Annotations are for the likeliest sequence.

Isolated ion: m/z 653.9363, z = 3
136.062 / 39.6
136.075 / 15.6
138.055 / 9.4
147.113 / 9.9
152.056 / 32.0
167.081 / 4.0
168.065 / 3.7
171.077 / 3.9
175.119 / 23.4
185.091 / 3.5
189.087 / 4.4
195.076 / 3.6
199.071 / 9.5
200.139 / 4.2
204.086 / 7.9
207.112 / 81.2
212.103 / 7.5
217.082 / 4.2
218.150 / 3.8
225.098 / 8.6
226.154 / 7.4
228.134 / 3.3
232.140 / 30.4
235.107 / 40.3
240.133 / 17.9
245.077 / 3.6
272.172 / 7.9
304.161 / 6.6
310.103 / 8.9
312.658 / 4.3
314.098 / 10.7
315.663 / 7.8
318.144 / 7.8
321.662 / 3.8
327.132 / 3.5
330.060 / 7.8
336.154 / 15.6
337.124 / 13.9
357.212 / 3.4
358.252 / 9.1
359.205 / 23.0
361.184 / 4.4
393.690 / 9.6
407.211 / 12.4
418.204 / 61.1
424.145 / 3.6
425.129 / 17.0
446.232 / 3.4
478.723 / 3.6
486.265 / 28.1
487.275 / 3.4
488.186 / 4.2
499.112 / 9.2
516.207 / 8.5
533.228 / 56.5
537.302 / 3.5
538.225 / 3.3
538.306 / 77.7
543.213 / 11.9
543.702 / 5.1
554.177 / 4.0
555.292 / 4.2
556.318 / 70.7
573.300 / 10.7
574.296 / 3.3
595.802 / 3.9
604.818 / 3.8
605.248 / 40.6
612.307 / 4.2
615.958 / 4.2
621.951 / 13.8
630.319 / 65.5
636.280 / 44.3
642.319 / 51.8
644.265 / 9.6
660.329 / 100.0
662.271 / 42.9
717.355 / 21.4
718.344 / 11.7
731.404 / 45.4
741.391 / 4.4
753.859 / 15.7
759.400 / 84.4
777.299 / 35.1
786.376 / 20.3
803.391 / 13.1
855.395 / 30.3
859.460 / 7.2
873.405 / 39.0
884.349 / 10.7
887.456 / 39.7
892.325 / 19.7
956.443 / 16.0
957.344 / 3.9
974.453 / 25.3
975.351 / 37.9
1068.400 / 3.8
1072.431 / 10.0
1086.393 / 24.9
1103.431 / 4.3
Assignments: 175.119 -> y1 +R, 232.140 -> y2 +G, 361.184 -> y3 +E, 418.204 -> y4 +G, 533.228 -> y5 +D, 662.271 -> y6 +E, 777.299 -> y7 +D, 892.325 -> y8 +D, 486.265 -> b4, 573.300 -> b5 +S, 660.329 -> b6 +S, 759.400 -> b7 +V, 887.456 -> b8 +Q, 516.207 -> y5-NH3, 644.265 -> y6-H2O, 488.186 -> y9-H3PO4++, 1103.431 -> y10-H3PO4, 555.292 -> b5-H2O, 642.319 -> b6-H2O, 321.662 -> b6-H2O++, 741.391 -> b7-H2O, 731.404 -> a7, 859.460 -> a8
Interpretation: RITDSSVQT[Phospho]DDEDGEGR (prob. 99%)
Molecular formula: C72H119N24O38P; Theoretical neutral mass: 1958.7855 Da; Precursor mass error: +0.8 ppm; Share of listed intensity explained: 37%; Bond coverage: 13 of 16; Stretches of unproven order: R1-D4

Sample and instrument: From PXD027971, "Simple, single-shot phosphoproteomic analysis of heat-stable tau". The study covers Macaca mulatta and Rattus norvegicus. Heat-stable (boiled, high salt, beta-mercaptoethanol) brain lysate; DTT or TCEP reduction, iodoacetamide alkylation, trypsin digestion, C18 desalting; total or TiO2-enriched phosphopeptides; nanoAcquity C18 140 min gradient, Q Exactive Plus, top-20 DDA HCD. Conditions of this sample: material: dorsolateral prefrontal cortex; time: 25.3 years of age; age group: aged; extract: heat-stable fraction, TiO2 phosphopeptide enrichment. The digest was prepared with trypsin.